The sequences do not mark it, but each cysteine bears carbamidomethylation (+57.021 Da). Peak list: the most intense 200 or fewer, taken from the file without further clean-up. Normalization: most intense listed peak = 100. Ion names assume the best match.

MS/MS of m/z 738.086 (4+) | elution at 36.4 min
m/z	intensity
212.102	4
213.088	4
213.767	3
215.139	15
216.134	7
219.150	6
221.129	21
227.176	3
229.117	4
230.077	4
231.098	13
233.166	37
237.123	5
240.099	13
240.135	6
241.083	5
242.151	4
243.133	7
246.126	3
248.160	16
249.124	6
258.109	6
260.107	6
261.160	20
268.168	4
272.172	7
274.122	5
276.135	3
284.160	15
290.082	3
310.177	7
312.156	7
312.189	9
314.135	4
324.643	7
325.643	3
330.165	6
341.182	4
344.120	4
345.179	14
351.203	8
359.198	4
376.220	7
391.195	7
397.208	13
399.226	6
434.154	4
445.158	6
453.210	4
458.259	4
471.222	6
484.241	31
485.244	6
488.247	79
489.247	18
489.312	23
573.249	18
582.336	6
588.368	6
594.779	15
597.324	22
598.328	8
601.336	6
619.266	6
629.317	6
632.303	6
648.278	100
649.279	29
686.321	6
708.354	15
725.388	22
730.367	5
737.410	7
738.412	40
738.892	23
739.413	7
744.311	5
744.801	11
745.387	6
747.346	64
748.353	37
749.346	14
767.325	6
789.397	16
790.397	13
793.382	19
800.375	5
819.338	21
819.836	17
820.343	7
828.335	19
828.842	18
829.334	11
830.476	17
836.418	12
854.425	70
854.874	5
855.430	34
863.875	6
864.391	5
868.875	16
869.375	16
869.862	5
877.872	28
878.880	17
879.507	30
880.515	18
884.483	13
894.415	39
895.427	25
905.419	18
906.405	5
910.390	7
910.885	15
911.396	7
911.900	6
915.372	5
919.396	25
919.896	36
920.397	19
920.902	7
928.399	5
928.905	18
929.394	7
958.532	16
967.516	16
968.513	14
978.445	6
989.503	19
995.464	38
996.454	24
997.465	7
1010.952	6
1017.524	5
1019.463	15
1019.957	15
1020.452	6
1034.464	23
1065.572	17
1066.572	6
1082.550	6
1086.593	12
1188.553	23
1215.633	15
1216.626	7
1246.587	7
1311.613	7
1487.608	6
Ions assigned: 231.098 [a2], 241.083 [b2-H2O], 268.168 [PAV internal], 314.135 [PSE internal], 324.643 [y5(2+)], 341.182 [KPD internal], 391.195 [y3], 445.158 [b4], 471.222 [y4-NH3], 488.247 [y4], 489.247 [y4 iso1], 573.249 [b5], 619.266 [b17(3+)], 648.278 [y5], 649.279 [y5 iso1], 747.346 [y6], 748.353 [y6 iso1], 767.325 [b7-H2O], 819.338 [b15-H2O(2+)], 819.836 [b15-H2O(2+) iso1], 820.343 [b15-H2O(2+) iso2], 828.335 [b15(2+)], 828.842 [b15(2+) iso1], 868.875 [b16-H2O(2+)], 869.375 [b16-H2O(2+) iso1], 877.872 [b16(2+)], 894.415 [y7], 895.427 [y7 iso1], 915.372 [b8-NH3], 919.396 [b17-H2O(2+)], 919.896 [b17-NH3(2+)], 920.397 [b17-NH3(2+) iso1], 920.902 [b17-NH3(2+) iso2], 928.399 [b17(2+)], 978.445 [y8-NH3], 995.464 [y8], 1019.463 [b19-H2O(2+)], 1019.957 [b19-H2O(2+) iso1], 1020.452 [b19-H2O(2+) iso2], 1487.608 [b13]
Plausible peptides:
1) EEGEKPDFCNGHSPAVTVTFVCPSER, probability 0.90
Bond coverage: 12 of 25; Protein: Cation-independent mannose-6-phosphate receptor (Igf2r, Q07113); Residues: 262-287; Organism: Mus musculus; Order taken from the database: E1-E4, P6-S13, P14-A15, S24-R26

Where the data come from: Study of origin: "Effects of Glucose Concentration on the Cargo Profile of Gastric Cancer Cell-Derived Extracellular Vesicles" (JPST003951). The biological material was derived from Mus musculus. Sample details: strain: GAN-KP gastric cancer cells; material: extracellular vesicles from conditioned medium. Proteolysis was carried out with trypsin. Spectra from Q Exactive.